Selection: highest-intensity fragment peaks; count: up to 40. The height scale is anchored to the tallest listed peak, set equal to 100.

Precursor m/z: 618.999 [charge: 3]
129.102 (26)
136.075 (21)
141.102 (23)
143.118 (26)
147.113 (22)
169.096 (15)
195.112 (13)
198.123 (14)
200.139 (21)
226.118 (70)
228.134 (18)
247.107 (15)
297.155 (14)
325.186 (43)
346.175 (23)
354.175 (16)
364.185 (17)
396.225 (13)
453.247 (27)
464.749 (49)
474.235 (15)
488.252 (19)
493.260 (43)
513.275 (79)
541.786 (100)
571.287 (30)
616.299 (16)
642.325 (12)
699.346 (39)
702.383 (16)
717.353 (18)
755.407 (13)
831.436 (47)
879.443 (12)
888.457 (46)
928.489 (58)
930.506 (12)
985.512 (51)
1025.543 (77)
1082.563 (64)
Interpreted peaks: 513.275 (y9^2+); 1025.543 (y9); 226.118 (b2); 928.489 (y8); 464.749 (y8^2+); 831.436 (y7); 325.186 (internal-PQV); 699.346 (b6-H2O); 453.247 (b4); 129.102 (y1-H2O); 346.175 (internal-VYT-H2O); 147.113 (y1); 136.075 (imm Y); 200.139 (y2-H2O); 488.252 (internal-PQVY); 228.134 (internal-QV); 717.353 (b6); 364.185 (internal-VYT); 702.383 (internal-PQVYTI); 354.175 (b3); 198.123 (a2); 195.112 (internal-PP)
Plausible peptides: {"[Carbamidomethyl]-APQVYTIPPPKEQMAK": "60%"}
Measured neutral mass: 1853.975 Da

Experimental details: The proteins underwent trypsin digestion. The measurements used Q Exactive as the mass spectrometer and HCD for fragmentation.